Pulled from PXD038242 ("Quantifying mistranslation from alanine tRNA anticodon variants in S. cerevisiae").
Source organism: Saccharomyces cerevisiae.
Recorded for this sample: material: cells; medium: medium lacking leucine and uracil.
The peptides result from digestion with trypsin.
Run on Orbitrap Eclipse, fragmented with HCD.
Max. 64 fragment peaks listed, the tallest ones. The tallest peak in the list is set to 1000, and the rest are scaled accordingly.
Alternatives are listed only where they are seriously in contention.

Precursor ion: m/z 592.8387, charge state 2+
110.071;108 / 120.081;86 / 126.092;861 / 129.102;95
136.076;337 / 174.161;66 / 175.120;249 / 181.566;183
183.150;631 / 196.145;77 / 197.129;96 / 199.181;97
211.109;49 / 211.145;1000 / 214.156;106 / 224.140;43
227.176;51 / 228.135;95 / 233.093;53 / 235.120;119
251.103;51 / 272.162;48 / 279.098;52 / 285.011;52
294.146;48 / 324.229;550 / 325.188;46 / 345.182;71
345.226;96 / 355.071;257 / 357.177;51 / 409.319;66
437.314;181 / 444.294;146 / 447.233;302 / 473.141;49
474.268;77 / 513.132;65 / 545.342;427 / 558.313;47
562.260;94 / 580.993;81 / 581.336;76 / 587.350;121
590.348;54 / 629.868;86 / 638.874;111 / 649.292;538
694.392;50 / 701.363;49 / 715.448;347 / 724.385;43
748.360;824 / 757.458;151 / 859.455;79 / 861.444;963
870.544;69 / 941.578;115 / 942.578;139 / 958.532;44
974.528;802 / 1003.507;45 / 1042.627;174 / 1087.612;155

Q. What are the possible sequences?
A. PLIIVSDGQSR [firm]

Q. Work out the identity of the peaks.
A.
175.120,y1 +R
447.233,y4 +GQS
562.260,y5 +D
649.292,y6 +S
748.360,y7 +V
861.444,y8 +I
974.528,y9 +I
1087.612,y10 +L
211.145,b2 +PL
324.229,b3 +I
437.314,b4 +I
183.150,a2
409.319,a4
199.181,int LI-CO
227.176,int LI

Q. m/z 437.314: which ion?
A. The annotation at m/z 437.314 is b4, which stands for the first 4 residues (PLII), charge 1+.

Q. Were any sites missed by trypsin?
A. The peptide contains none.